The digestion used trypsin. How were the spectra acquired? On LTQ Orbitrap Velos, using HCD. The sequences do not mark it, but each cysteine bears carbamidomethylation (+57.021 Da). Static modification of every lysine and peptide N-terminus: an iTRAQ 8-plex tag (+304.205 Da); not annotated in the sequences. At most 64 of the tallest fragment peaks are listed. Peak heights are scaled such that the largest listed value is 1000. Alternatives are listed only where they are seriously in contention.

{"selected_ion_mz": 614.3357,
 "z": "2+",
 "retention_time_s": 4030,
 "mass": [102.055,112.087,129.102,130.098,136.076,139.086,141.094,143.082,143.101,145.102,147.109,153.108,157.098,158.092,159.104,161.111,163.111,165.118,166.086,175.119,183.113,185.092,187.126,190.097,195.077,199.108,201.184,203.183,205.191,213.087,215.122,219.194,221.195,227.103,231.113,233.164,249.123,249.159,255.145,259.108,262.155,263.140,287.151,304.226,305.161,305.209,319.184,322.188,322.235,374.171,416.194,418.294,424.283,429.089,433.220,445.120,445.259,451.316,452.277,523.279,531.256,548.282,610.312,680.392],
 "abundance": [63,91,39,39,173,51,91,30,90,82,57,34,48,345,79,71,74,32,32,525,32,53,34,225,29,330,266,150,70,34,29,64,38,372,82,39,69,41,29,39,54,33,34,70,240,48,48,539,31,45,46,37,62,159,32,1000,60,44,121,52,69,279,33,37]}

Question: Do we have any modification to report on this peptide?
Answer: No, none.

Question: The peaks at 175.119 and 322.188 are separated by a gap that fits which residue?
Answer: It works out to 147.069, which fits phenylalanine (F) (residue mass 147.068).

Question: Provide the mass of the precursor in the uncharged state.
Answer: 1226.657 Da, from (m/z − 1.00728) × 2.

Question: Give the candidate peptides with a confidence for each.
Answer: FLDPEFR (0.98)

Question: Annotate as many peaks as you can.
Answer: 102.055 imm E, 112.087 imm R-NH3, 158.092 y1-NH3, 175.119 y1, 305.161 y2-NH3, 305.209 whole tag, 322.188 y2, 374.171 PEF internal, 424.283 a1, 433.220 y3-H2O, 452.277 b1, 531.256 y4-NH3, 548.282 y4, 680.392 b3